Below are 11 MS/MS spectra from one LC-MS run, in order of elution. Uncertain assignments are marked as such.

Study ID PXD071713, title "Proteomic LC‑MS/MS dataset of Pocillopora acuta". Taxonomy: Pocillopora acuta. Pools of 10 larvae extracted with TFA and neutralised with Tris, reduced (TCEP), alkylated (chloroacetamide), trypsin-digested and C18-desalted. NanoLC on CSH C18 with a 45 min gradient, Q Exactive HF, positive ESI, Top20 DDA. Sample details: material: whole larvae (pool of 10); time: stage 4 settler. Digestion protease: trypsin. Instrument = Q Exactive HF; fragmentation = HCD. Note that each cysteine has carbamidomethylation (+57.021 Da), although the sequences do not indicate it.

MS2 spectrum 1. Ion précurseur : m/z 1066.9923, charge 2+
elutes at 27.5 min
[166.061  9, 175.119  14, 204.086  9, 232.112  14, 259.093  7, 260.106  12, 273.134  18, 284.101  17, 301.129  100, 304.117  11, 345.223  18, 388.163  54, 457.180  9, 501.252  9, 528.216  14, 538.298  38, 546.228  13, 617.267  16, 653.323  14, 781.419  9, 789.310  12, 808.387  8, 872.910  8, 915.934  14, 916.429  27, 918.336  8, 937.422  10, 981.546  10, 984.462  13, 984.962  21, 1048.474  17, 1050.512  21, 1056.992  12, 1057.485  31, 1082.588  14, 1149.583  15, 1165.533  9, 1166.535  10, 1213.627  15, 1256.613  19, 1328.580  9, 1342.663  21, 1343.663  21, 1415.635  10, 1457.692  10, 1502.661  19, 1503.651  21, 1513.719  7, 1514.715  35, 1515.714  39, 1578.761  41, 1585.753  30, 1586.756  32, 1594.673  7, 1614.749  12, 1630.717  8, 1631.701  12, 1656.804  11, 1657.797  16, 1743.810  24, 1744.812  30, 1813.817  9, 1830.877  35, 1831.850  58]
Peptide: YHSSAAGDEMTSLKDYVTR via the M+2 peak
Assignment confidence: near certain, 99%
Annotated peaks: 301.129 b2 | 388.163 b3 | 1515.714 y13 13C | 538.298 y4 | 1830.877 y17 | 1514.715 y13 | 1586.756 y14 13C | 1057.485 precursor-NH3++ | 1585.753 y14 | 1744.812 y16 13C | 916.429 y17++ 13C | 1743.810 y16 | 984.962 y18++ 13C | 1343.663 y11 13C | 1342.663 y11 | 273.134 a2 | 617.267 b6 | 1657.797 y15 13C | 1213.627 y10 | 175.119 y1 | 915.934 y17++ | 1082.588 y9 | 653.323 y5 | 528.216 b5-H2O | 546.228 b5 | 984.462 y18++ | 789.310 b8 | 1056.992 precursor-H2O++ | 1656.804 y15 | 1457.692 y12 | 981.546 y8 | 457.180 b4-H2O | 1813.817 y17-NH3 | 781.419 y6

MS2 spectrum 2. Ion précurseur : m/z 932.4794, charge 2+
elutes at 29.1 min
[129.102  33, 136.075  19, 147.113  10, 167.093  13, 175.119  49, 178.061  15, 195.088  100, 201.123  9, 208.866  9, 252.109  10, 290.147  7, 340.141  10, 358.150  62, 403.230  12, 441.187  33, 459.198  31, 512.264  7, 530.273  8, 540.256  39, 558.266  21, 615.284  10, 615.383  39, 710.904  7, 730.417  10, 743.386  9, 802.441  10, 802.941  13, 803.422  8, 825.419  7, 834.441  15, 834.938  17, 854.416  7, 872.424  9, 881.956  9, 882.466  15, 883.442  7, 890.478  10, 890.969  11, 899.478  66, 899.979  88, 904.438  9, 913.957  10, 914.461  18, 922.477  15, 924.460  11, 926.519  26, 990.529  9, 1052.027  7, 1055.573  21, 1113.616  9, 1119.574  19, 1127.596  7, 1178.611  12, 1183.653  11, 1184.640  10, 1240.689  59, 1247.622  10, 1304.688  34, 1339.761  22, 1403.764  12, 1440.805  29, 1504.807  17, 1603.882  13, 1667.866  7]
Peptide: GHYTVGKEM(+15.99)IDLVLDR via the M+2 peak
Assignment confidence: near certain, 99%
Annotated peaks: 195.088 b2 | 899.979 precursor-CH4SO++ 13C | 899.478 precursor-CH4SO++ | 358.150 b3 | 1240.689 y11-CH4SO | 175.119 y1 | 615.383 y5 | 540.256 b5-H2O | 1304.688 y11 | 441.187 b4-H2O | 459.198 b4 | 1440.805 y13-CH4SO | 1339.761 y12-CH4SO | 1055.573 y9-CH4SO | 558.266 b5 | 1119.574 y9 | 136.075 imm Y | 1504.807 y13 | 834.938 y14++ 13C | 834.441 y14++ | 922.477 precursor-H2O++ | 802.941 y14-CH4SO++ 13C | 167.093 a2 | 403.230 y3 | 1403.764 y12 | 730.417 y6 | 802.441 y14-CH4SO++ | 615.284 b6 | 340.141 b3-H2O | 743.386 b7 | 990.529 y8 | 201.123 TV internal | 872.424 b8 | 530.273 a5 | 290.147 y2 | 854.416 b8-H2O | 1667.866 y14

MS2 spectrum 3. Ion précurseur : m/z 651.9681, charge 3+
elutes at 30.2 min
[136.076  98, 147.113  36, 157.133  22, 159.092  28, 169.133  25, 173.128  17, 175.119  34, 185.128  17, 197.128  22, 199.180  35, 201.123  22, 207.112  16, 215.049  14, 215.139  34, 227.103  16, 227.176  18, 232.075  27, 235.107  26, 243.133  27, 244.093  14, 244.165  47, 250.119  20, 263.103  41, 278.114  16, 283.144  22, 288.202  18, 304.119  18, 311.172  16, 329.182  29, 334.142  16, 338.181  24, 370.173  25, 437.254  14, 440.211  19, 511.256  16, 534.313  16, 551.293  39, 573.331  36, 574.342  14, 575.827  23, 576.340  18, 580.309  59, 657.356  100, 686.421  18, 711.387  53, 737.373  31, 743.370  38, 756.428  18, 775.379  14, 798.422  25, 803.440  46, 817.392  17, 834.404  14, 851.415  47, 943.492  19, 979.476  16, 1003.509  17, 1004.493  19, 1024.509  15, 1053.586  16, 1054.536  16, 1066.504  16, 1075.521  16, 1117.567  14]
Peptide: FDAPVNENSQNWNVYR via the M+1 peak
Assignment confidence: very likely, 95%
Annotated peaks: 136.076 imm Y | 851.415 y6 | 263.103 b2 | 551.293 y4 | 175.119 y1 | 737.373 y5 | 159.092 imm W | 235.107 a2 | 338.181 y2 | 440.211 PVNE internal | 979.476 y7 | 1066.504 y8 | 334.142 b3 | 311.172 PVN internal | 437.254 y3

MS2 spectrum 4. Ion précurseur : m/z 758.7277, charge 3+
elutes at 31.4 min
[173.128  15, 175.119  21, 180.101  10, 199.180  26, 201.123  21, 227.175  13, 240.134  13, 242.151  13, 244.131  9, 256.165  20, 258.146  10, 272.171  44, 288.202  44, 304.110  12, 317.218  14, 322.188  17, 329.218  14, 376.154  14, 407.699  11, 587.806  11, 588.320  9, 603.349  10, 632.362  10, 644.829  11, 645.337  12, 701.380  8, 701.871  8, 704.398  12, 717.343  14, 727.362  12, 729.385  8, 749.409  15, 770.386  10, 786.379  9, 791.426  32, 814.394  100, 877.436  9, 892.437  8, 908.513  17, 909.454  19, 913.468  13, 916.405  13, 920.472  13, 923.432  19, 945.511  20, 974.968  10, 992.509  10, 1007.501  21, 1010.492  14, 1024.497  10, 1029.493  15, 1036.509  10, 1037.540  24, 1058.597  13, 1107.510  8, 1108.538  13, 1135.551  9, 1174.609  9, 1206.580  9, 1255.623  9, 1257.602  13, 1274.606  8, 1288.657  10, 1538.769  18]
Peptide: LSGVYSKPVSFTSESTSIDIR via the M+1 peak
Assignment confidence: near certain, 99%
Annotated peaks: 288.202 y2 | 791.426 y7 | 1007.501 y9 | 201.123 b2 | 175.119 y1 | 1538.769 y14 | 173.128 a2 | 1108.538 y10 | 920.472 y8 | 240.134 b3-H2O | 704.398 y6 | 603.349 y5 | 258.146 b3 | 1255.623 y11 | 244.131 SGV internal | 877.436 y16++

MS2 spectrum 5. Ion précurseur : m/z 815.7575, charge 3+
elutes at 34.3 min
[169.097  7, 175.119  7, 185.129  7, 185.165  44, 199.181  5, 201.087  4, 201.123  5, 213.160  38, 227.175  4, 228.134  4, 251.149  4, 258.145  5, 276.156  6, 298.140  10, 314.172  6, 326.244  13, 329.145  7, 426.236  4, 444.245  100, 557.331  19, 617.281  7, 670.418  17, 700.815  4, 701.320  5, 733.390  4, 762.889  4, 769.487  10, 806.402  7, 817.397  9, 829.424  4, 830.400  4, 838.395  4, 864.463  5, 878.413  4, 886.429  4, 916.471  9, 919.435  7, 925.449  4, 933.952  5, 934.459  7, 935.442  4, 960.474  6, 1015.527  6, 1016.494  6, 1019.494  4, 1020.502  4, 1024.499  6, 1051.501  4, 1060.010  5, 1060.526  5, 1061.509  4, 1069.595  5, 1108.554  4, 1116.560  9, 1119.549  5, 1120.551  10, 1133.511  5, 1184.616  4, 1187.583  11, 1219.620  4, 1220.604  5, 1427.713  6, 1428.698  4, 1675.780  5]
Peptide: VILAEFDTKNEDGNEVIIPAEK via the M+1 peak
Assignment confidence: near certain, 99%
Annotated peaks: 444.245 y4 | 185.165 a2 | 213.160 b2 | 557.331 y5 | 670.418 y6 | 326.244 b3 | 769.487 y7 | 298.140 PAE internal | 1116.560 y20++ | 185.129 LA internal | 169.097 PA internal | 1427.713 y13 | 276.156 y2 | 1024.499 y18++ | 314.172 LAE internal | 1069.595 y10 | 1060.010 y19++ | 199.181 IL-CO internal | 1675.780 b15 | 258.145 y2-H2O | 838.395 b15++ | 201.087 AE internal | 227.175 IL internal | 426.236 y4-H2O | 1184.616 y11 | 886.429 y16++ | 1051.501 y19-NH3++

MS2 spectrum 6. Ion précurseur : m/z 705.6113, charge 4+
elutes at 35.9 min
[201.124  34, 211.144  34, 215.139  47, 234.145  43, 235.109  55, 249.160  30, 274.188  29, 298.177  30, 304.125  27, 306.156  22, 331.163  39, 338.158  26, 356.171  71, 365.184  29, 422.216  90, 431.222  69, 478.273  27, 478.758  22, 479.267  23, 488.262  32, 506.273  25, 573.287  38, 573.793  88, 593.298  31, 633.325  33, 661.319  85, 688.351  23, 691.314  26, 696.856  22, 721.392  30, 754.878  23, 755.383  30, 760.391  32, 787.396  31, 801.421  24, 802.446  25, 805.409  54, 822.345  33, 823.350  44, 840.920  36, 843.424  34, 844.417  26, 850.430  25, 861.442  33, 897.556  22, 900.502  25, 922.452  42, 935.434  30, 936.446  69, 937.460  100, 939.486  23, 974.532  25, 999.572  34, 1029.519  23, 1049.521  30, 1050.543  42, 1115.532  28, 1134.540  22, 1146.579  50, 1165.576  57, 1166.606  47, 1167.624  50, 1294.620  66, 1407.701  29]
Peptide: AFHPAHVTIYATTLEDLSEKDIMSK via the M+2 peak
Assignment confidence: near certain, 99%
Annotated peaks: 937.460 y8 | 422.216 b8-H2O++ | 661.319 b6 | 356.171 b3 | 431.222 b8++ | 1294.620 y11 | 1165.576 y10 | 235.109 YA internal | 805.409 y14++ | 215.139 TI internal | 234.145 y2 | 922.452 y16++ | 1050.543 y9 | 331.163 b6++ | 840.920 y15++ | 201.124 VT internal | 843.424 b8-H2O | 633.325 a6 | 861.442 b8 | 760.391 b7 | 593.298 y5 | 755.383 y13++ 13C | 721.392 y6 | 1407.701 y12 | 365.184 y3 | 478.273 y4 | 338.158 b3-H2O | 850.430 y7 | 974.532 b9 | 506.273 PAHVT internal | 1029.519 y18++ | 754.878 y13++ | 478.758 b9-H2O++ | 696.856 b13-H2O++ | 306.156 HPA internal

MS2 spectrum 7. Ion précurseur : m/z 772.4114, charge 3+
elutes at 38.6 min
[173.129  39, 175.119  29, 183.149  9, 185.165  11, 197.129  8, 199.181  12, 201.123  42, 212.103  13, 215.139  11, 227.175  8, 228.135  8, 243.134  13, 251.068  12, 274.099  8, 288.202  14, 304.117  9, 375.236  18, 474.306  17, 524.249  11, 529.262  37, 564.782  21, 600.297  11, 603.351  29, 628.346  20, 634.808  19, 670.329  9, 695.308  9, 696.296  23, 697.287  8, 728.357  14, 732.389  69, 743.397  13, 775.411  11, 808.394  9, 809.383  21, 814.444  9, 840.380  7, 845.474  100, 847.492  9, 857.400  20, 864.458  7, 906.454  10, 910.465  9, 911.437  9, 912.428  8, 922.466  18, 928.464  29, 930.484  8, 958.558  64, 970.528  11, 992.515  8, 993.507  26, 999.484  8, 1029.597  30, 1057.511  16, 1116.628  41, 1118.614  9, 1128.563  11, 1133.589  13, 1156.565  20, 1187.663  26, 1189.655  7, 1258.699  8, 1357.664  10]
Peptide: no peptide assigned

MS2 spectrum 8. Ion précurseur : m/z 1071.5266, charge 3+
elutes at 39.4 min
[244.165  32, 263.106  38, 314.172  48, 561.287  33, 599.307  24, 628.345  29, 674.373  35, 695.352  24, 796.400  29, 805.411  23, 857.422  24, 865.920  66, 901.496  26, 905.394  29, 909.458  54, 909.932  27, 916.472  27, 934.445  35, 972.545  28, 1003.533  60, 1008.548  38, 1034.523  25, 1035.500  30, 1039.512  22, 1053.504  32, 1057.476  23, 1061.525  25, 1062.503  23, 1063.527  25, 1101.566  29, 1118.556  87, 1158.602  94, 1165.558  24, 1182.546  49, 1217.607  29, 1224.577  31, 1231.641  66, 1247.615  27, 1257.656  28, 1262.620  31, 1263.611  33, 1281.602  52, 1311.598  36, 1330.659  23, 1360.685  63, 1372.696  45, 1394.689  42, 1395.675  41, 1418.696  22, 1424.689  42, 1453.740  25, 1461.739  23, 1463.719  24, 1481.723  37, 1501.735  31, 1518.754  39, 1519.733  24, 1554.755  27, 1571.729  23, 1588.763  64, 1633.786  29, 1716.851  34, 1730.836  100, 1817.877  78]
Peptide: GYKIDDLETM(+15.99)VISPDGTELDSEIIETSPK via the M+1 peak
Assignment confidence: near certain, 99%
Annotated peaks: 1730.836 y16 | 1118.556 y10 | 1817.877 y17 | 865.920 y16++ | 1231.641 y11 | 1360.685 y12 | 1003.533 y9 | 1281.602 b11 | 1182.546 b10 | 314.172 y3-NH3 | 1394.689 b12 | 1518.754 y14 | 1481.723 b13 | 934.445 b8 | 674.373 y6 | 561.287 y5 | 244.165 y2 | 1501.735 y14-NH3 | 1035.500 b9 | 1633.786 y15 | 1217.607 b11-CH4SO | 1463.719 b13-H2O | 805.411 b7 | 1461.739 y13

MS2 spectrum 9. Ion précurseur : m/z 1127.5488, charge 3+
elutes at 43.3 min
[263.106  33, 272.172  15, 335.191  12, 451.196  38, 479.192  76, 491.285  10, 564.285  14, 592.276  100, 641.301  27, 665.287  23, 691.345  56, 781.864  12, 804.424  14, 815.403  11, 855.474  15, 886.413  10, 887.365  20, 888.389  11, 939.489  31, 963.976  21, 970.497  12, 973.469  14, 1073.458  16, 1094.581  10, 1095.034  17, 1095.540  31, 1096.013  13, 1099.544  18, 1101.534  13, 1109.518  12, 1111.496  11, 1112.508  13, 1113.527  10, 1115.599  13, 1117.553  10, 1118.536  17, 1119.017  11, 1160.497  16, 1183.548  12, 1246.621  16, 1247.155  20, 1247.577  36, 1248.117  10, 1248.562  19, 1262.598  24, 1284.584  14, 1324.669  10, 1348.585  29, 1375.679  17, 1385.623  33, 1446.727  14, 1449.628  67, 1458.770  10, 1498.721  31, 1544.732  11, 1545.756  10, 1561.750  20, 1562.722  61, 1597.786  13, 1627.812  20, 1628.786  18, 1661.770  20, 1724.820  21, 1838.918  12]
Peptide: GKNEEEAEPQLSVMLYDALYEDHNIGVSTK via the M+1 peak
Assignment confidence: very likely, 85%
Annotated peaks: 1262.598 y11 | 1724.820 y15 | 1661.770 y29++ | 1561.750 y14 | 887.365 b8 | 1099.544 y10 | 1375.679 y12 | 855.474 y8 | 272.172 a3 | 1446.727 y13 | 1112.508 b10 | 970.497 y9 | 335.191 y3 | 1544.732 y14-NH3 | 491.285 y5

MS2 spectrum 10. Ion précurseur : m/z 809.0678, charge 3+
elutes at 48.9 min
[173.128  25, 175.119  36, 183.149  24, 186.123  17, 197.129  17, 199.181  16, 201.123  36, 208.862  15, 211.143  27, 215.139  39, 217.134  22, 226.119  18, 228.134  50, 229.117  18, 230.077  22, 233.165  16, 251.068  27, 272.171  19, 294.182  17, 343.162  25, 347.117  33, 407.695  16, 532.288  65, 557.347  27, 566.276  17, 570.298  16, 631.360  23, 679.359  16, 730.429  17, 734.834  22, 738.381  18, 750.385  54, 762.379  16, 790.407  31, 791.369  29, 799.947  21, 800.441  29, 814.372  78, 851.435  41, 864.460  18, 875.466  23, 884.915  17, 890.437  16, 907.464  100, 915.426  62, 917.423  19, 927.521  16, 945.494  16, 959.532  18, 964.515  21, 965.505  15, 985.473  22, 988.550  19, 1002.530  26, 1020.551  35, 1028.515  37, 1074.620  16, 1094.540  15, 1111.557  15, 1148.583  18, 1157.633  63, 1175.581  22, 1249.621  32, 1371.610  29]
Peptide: NVQHSLEVINDFLTPM(+15.99)EFFK via the M+1 peak
Assignment confidence: very likely, 95%
Annotated peaks: 907.464 b8 | 814.372 y6 | 915.426 y7 | 750.385 y6-CH4SO | 851.435 y7-CH4SO | 1028.515 y8 | 1020.551 b9 | 1249.621 b11 | 791.369 b7-NH3 | 1002.530 b9-H2O | 343.162 IND internal | 1175.581 y9 | 964.515 y8-CH4SO | 186.123 a2 | 566.276 b5 | 294.182 y2 | 679.359 b6 | 570.298 y4 | 890.437 b8-NH3 | 407.695 y6++

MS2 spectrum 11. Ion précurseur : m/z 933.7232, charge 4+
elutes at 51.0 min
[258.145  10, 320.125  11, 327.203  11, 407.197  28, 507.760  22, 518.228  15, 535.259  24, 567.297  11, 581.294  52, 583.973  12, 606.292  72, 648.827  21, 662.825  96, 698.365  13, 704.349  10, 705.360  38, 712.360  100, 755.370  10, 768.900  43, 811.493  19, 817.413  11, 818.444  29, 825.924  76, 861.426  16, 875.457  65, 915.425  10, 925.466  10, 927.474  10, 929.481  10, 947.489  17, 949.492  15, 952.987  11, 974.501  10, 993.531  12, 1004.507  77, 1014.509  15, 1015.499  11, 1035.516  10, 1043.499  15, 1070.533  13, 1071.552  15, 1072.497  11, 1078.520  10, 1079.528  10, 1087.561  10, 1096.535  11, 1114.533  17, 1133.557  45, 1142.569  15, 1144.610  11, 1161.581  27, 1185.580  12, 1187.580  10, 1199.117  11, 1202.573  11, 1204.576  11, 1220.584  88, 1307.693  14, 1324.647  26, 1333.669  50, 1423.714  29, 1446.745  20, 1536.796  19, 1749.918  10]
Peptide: HVLVAHNNEFYVLNVFDGSQLLSEGELVAQMEK via the M+2 peak
Assignment confidence: near certain, 99%
Annotated peaks: 712.360 b12++ | 662.825 b11++ | 1220.584 y11 | 1004.507 y9 | 825.924 b14++ | 606.292 y5 | 875.457 b15++ | 581.294 b10++ | 1333.669 y12 | 1133.557 y10 | 768.900 b13++ | 705.360 y6 | 1423.714 b12 | 818.444 y7 | 407.197 y3 | 1161.581 b10 | 1324.647 b11 | 535.259 y4 | 507.760 b9++ | 1446.745 y13 | 1536.796 b13 | 947.489 y8 | 1014.509 b9 | 1142.569 b20++ | 518.228 y4-NH3 | 583.973 b15+++ | 327.203 VLN internal | 1202.573 y11-H2O | 817.413 b14-NH3++ | 320.125 FDG internal | 258.145 y2-H2O | 929.481 y8-H2O | 1749.918 b15